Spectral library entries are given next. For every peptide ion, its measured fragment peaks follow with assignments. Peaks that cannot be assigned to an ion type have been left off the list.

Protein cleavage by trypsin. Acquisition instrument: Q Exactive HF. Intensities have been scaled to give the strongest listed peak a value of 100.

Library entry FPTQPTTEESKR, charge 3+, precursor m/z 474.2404
120.081	100	immonium F
171.112	20	internal PT-CO
175.119	35	y1
181.097	18	internal PT-H2O
199.107	14	internal PT
230.114	19	internal TQ
390.245	23	y3
519.288	23	y4
648.334	18	y5
749.376	30	y6
850.419	27	y7
947.474	38	y8
Conf.: 99%